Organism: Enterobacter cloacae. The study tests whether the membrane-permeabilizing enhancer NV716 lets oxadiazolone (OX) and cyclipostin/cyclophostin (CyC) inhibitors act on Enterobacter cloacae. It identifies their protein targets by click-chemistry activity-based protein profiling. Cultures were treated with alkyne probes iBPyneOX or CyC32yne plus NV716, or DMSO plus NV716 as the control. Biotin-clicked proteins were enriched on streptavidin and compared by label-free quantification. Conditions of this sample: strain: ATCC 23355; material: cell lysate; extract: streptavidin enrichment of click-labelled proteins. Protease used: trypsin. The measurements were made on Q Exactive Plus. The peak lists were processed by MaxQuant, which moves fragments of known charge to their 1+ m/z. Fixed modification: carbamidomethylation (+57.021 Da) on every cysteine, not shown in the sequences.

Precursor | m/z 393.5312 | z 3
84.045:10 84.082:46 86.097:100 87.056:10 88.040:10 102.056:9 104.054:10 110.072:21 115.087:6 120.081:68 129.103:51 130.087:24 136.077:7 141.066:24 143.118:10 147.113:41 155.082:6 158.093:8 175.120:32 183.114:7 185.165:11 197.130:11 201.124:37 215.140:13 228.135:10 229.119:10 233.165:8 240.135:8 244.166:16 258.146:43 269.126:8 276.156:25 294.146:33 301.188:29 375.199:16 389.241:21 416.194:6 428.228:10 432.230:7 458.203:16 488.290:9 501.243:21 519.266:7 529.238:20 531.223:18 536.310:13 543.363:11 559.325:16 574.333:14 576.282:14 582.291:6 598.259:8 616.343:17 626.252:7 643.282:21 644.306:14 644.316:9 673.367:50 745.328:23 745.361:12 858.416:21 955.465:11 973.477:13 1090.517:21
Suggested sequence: ADRDANFIEK
Match probability: 99%
Calculated mass: 1177.5728 Da; Error: -0.8 ppm; Explained intensity: 48%; Order not shown by the fragments: A1-D4
Interpreted peaks:
147.113,y1
276.156,y2
389.241,y3
536.310,y4
458.203,b4
529.238,b5
643.282,b6
129.103,y1-18
130.087,y1-17
258.146,y2-18
1090.517,y9-17
626.252,b6-17
501.243,a5
84.045,immonium E-18
84.082,immonium K-17
86.097,immonium L/I
87.056,immonium N
88.040,immonium D
102.056,immonium E
120.081,immonium F